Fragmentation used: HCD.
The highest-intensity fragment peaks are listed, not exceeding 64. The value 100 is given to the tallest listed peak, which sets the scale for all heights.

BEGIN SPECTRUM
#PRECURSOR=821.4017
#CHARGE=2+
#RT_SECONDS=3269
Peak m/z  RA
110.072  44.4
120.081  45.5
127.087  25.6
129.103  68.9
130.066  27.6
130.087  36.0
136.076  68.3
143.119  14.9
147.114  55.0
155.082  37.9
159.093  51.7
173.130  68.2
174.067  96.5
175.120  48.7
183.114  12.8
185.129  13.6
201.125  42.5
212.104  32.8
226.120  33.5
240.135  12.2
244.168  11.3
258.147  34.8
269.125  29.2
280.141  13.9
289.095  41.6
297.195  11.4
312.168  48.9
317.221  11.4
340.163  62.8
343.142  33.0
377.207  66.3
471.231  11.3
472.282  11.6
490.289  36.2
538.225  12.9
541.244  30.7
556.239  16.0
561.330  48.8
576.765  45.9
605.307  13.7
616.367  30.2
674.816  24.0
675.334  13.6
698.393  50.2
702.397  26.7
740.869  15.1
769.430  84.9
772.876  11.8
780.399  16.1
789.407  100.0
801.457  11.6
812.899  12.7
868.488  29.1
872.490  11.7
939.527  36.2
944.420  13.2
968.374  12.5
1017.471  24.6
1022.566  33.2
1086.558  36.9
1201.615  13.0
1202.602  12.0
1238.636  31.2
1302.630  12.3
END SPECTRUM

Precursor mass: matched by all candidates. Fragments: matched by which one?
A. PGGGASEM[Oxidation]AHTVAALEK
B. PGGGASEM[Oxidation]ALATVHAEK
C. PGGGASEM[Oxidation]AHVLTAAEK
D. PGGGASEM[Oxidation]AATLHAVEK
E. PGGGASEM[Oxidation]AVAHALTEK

E fits best. Matched b and y ions stand at 11 for A, 11 for B, 11 for C, 11 for D and 19 for E.

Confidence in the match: high
Marked peaks: y1+ 147.114, y3+ 377.207, y4+ 490.289, y5+ 561.330, y6+ 698.393, y7+ 769.430, y8+ 868.488, y9+ 939.527, y10+ 1086.558, y12+ 1302.630, y16++ 772.876, b2+ 155.082, b3+ 212.104, b4+ 269.125, b5+ 340.163, b7+ 556.239, b11+ 944.420, b12++ 541.244, b13++ 576.765, y1-H2O+ 129.103, y1-NH3+ 130.087, y2-H2O+ 258.147, y4-H2O+ 472.282, y10-CH4SO+ 1022.566, y12-CH4SO+ 1238.636, b7-H2O+ 538.225, b15-H2O++ 674.816, a2+ 127.087, a5+ 312.168, p-CH4SO++ 789.407, p-NH3++ 812.899, internal AL 185.129, internal AHA 280.141, imm(H) 110.072